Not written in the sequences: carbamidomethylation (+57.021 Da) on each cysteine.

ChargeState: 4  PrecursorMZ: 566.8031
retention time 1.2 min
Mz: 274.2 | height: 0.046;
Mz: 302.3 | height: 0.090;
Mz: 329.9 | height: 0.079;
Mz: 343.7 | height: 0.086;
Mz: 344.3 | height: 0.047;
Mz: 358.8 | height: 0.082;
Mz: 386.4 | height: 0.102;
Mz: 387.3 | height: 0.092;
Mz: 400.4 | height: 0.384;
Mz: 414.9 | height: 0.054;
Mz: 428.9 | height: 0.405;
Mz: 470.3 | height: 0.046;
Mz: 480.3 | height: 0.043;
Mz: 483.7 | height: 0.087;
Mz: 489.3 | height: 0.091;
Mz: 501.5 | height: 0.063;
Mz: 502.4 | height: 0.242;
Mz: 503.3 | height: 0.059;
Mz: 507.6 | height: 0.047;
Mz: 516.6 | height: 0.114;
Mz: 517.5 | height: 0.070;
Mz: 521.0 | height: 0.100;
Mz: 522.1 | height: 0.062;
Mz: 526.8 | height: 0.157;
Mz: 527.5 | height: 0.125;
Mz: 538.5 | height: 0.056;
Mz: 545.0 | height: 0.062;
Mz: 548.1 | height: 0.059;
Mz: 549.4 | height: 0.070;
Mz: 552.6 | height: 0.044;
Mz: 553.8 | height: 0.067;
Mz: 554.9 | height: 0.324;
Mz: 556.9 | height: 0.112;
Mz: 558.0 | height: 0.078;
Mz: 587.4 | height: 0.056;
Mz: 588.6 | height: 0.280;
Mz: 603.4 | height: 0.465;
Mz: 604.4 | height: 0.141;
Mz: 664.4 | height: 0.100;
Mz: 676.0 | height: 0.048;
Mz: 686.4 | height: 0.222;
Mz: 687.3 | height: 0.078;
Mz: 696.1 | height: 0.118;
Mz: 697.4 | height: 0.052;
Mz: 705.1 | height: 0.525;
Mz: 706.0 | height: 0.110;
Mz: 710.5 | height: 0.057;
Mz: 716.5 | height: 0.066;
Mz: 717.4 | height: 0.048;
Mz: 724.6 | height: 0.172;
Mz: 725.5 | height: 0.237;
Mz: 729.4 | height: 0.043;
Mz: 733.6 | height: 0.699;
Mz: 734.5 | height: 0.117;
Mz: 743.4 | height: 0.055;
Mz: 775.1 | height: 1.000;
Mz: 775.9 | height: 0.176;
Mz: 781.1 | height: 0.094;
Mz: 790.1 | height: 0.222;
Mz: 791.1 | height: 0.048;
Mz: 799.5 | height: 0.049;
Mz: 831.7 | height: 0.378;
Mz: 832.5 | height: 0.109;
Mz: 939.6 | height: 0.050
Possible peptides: {"GERPFVLGPTHEEVITDLVR": 0.99}
Error: -5.6 ppm
Explained intensity: 69%
Cleavages seen: 9 of 19
Measured neutral mass: 2263.183 Da
Fragment ions:
- 775.1: b14 2+
- 733.6: y13 2+
- 705.1: y12 2+
- 603.4: y5
- 428.9: b8 2+
- 400.4: b7 2+
- 831.7: b15 2+
- 554.9: b15 3+
- 588.6: b16 3+
- 502.4: y4
- 725.5: b13 2+
- 790.1: y14 2+
- 686.4: b6
- 724.6: y13-H2O 2+
- 604.4: y5 iso1
- 696.1: y12-H2O 2+
- 781.1: y14-H2O 2+
- 302.3: y5 2+
- 343.7: b6 2+
- 358.8: y6 2+
- 687.3: b6 iso1
- 716.5: y6
- 503.3: y4 iso1
- 939.6: b17 2+
- 799.5: b7
- 274.2: y2

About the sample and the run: The digestion used trypsin. Instrument used: LTQ Orbitrap Velos. Fragments were measured at unit resolution, so match them within 0.5 m/z.